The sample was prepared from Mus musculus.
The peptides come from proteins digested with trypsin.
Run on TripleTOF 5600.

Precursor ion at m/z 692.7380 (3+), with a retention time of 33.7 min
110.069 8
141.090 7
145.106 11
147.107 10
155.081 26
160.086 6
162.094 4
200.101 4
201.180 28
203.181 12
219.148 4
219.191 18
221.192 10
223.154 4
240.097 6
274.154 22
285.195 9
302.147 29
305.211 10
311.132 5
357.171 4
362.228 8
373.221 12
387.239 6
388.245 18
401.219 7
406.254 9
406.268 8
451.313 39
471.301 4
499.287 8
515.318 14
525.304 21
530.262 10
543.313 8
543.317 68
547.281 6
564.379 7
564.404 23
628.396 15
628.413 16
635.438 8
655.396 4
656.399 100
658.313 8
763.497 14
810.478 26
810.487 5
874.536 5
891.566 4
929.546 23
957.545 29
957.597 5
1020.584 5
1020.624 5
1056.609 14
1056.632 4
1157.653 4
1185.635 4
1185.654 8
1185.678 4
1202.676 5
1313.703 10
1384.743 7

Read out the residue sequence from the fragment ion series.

The precursor sits at m/z 692.7380 with charge 3+, so the neutral mass is 2075.192 Da.

y series, reading in from the C-terminus, initial value water plus a proton (19.018):
y1 451.313: +432.295 = K(+304.21)
y2 564.404: +113.091 = L/I
y3 635.438: +71.034 = A
y? 763.497: +128.059 = a gap that may be Q, or A + G (this step gives no order)
y? 891.566: +128.069 = Q
Delta (MH+ - last y): 1184.63 = a gap (residues unknown)

Reading from the N-terminal end, the b series starts at a proton (1.007):
b1 406.254: +405.247 = T with the terminal +304.21
b2 543.317: +137.063 = H
b3 656.399: +113.082 = L/I
b5 810.478: +154.079 = a gap that may be G + P (this step gives no order)
b6 957.545: +147.067 = F
b7 1056.609: +99.064 = V
b8 1185.654: +129.045 = E
b9 1313.703: +128.049 = Q
b10 1384.743: +71.040 = A

From b 1384.743, y 635.438 and the neutral mass: 57.03 = G

From these steps alone: [iTRAQ8plex]-THL<154.079>FVEQAGALK[iTRAQ8plex]. Each L may be isoleucine.

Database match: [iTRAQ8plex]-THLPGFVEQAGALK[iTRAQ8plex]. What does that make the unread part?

154.079 = PG (calculated 154.074)
Peptide mass: 2075.199 Da (calculated).

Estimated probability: 99%
Explained peaks:
mz,ion
451.313,y1
564.404,y2
635.438,y3
763.497,y5
891.566,y6
1020.584,y7
406.254,b1
543.317,b2
656.399,b3
810.478,b5
957.545,b6
1056.609,b7
1185.654,b8
1313.703,b9
1384.743,b10
874.536,y6-17
525.304,b2-18
515.318,a2
628.413,a3
929.546,a6
1157.653,a8
155.081,int(PG)
200.101,int(QA)
302.147,int(PGF)
401.219,int(PGFV)
530.262,int(PGFVE)
658.313,int(PGFVEQ)
110.069,immonium H
305.211,intact tag